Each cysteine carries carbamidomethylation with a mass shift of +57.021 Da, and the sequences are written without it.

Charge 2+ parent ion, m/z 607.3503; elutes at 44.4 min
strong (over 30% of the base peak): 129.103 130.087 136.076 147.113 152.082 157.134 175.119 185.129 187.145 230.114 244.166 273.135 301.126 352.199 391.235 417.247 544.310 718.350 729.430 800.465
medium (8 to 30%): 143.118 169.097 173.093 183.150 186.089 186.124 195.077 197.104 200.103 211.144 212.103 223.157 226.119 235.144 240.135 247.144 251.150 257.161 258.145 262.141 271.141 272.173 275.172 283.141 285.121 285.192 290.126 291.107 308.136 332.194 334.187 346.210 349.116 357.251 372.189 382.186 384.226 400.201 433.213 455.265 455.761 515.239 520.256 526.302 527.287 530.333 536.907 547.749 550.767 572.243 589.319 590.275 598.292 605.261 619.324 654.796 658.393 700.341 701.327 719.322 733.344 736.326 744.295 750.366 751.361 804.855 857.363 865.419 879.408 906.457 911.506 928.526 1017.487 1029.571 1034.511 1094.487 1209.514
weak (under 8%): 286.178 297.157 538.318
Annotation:
y1-H2O	129.10
y1-NH3	130.09
y1	147.11
a2	157.13
b2	185.13
y2-H2O	257.16
y2-NH3	258.15
QAA internal	271.14
y2	275.17
b3	286.18
y3	346.21
ATQA internal	372.19
AAQI internal	384.23
y4	417.25
y5	530.33
y6	658.39
y7	729.43
y8	800.47
y9-NH3	911.51
y9	928.53
y10	1029.57
Potential peptides:
1) LATQAAQIAAQK (firm)
Molecular formula: C52H92N16O17 | Calculated monoisotopic mass: 1212.6826 Da | Precursor mass error: +2.8 ppm | Share of listed intensity explained: 32% | Bond coverage: 10 of 11 | Observed mass: 1212.686 Da

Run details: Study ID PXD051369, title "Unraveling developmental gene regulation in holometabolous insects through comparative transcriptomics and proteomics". Biological source: Bombyx mori. Proteins were digested with trypsin. The spectra come from Orbitrap Exploris 480, and fragmentation was by HCD.